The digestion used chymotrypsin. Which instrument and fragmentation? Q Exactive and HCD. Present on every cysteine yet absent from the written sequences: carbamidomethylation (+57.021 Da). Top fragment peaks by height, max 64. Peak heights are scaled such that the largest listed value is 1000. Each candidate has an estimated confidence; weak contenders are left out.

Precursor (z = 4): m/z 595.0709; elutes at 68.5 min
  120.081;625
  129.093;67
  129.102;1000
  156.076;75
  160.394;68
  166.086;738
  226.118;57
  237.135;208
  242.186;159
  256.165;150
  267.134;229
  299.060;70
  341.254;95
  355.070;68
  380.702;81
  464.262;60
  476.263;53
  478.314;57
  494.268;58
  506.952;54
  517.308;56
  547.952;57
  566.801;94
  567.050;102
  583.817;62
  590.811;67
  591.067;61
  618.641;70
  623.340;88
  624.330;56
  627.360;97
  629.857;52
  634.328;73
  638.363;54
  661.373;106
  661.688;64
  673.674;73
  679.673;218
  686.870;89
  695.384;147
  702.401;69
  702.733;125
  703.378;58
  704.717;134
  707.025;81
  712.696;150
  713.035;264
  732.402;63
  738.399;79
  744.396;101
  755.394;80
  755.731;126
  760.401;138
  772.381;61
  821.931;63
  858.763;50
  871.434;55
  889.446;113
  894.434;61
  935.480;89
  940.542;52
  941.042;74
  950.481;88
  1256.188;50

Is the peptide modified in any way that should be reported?
No modifications to list.

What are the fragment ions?
  120.081 immonium F
  166.086 y1
  237.135 VH internal
  242.186 b2
  267.134 y2
  341.254 b3
  380.702 y6^2
  478.314 b4
  494.268 HLDK internal
  517.308 b9^2
  566.801 y19^4
  567.050 y19^4 iso1
  590.811 precursor-17^4
  591.067 precursor-17^4 iso1
  623.340 y5
  629.857 b11-17^2
  638.363 b11^2
  661.373 b17^3
  679.673 y17^3
  686.870 b12-17^2
  695.384 b12^2
  712.696 y18^3
  713.035 y18^3 iso1
  755.394 y19^3
  755.731 y19^3 iso1
  760.401 y6
  772.381 y13^2
  871.434 y7-18
  889.446 y7
  950.481 y16^2

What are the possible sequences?
IKVHLDKAQQNNVEHKVETF (confident)